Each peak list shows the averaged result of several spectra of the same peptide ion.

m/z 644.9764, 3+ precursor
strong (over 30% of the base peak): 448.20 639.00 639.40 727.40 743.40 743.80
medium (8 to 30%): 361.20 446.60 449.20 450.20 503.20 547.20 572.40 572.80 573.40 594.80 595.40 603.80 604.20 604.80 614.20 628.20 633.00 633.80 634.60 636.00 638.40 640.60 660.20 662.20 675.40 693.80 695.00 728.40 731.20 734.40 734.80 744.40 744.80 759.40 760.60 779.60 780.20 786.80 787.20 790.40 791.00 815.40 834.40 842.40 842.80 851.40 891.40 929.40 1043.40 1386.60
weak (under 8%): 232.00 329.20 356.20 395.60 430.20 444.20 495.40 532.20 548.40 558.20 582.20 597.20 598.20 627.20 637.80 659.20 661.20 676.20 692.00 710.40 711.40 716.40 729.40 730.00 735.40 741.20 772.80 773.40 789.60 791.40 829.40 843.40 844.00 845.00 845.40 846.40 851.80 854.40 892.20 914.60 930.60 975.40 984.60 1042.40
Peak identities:
y2 232.00
y3 361.20
y4 448.20
y5 547.20
y6 675.40
y7 790.40
y8 891.40
y8++ 446.60
y9++ 503.20
y11++ 603.80
y12++ 660.20
y14++ 789.60
b3 356.20
b5 614.20
b6 727.40
b8 929.40
b9 1042.40
b10++ 572.40
b12 1386.60
b12++ 693.80
b13++ 743.40
b14++ 787.20
b15++ 851.40
y4-H2O 430.20
y7-NH3 773.40
y11-H2O++ 594.80
b5-NH3 597.20
b6-NH3 710.40
b13-H2O++ 734.40
b15-H2O++ 842.40
prec-H2O+++ 639.00
y4 iso1 449.20
b6 iso1 728.40
b8 iso1 930.60
Best match: NLQEEISDLTDQVSEGR - 99%
Modifications: none
Elemental formula: C78H129N23O34
Calculated mass: 1931.9072 Da

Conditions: The sample originates from Danio rerio. MS/MS fragmentation: CID. Fragment tolerance: 0.5 m/z.